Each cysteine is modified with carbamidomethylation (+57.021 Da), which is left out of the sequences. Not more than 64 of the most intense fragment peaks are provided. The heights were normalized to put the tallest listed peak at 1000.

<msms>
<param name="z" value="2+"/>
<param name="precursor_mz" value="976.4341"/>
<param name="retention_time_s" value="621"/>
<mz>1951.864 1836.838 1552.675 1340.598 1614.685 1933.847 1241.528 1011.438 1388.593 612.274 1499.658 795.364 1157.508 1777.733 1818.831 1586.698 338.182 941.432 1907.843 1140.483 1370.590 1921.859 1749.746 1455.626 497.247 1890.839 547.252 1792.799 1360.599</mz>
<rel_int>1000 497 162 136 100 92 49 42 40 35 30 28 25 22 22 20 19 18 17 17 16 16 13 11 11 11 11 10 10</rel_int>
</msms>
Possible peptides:
1. DGARPDVTESESGSPEYR 99%
Elemental formula: C79H122N24O34 | Precursor mass error: -1.0 ppm | Bonds covered: 10 of 17 | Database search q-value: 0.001 | Observed mass: 1950.854 Da | Order taken from the database: G2-R4, S10-E11, S12-S14, P15-E16, Y17-R18
Peak annotations:
- 338.182: y(2)
- 497.247: b(5)
- 547.252: y(4)-NH3
- 612.274: b(6)
- 795.364: y(7)
- 941.432: b(9)
- 1011.438: y(9)
- 1140.483: y(10)
- 1157.508: b(11)
- 1241.528: y(11)
- 1340.598: y(12)
- 1360.599: a(14)
- 1370.590: b(14)-H2O
- 1388.593: b(14)
- 1455.626: y(13)
- 1552.675: y(14)
- 1586.698: a(16)
- 1614.685: b(16)
- 1818.831: y(17)-H2O
- 1836.838: y(17)
- 1951.864: prec

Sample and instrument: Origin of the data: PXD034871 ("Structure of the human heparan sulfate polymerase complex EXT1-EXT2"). organism=Homo sapiens. Quality control of a purified recombinant human EXT1-EXT2 heparan sulfate polymerase complex, secreted from FreeStyle 293-F cells, before cryo-EM structure determination. A single proteomic run of the purified protein was made to confirm its composition. Digestion was done with trypsin. Run on Q Exactive.